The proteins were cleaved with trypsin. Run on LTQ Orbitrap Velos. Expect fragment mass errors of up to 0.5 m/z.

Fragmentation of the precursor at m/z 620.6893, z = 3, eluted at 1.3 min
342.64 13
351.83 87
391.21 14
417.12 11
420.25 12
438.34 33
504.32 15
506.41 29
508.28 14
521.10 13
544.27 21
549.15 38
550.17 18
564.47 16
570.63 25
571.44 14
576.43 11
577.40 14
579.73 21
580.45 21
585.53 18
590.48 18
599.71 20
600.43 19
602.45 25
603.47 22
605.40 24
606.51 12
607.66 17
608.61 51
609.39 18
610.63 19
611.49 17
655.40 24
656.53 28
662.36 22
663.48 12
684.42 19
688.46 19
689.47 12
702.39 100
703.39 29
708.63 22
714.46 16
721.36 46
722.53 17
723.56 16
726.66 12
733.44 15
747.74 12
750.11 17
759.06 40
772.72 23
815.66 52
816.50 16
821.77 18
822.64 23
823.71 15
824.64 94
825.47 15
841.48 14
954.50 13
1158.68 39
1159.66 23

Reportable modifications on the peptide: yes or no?
No, none.

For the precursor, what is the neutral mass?
A neutral mass of 1859.046 Da follows from (m/z − 1.00728) × 3.

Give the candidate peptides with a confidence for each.
VLMTYLKPVLPTLSER
Probability correct: 0.99

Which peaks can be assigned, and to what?
702.39 [y_6] | 824.64 [y_14^2+] | 351.83 [y_6^2+] | 815.66 [y_7] | 721.36 [b_6] | 759.06 [y_13^2+] | 1158.68 [b_10] | 506.41 [y_9^2+ or y_13^3+] | 570.63 [y_10^2+] | 605.40 [y_5] | 1159.66 [b_10 13C] | 708.63 [y_12^2+] | 684.42 [y_6-18] | 722.53 [b_6 13C] | 816.50 [y_7 13C] | 504.32 [y_4] | 391.21 [y_3] | 606.51 [y_5 13C]

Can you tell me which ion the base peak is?
The signal at m/z 702.39 corresponds to y_6, namely the last 6 residues (PTLSER), charge 1+.

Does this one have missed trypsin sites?
None.

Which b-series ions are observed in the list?
b6 and b10.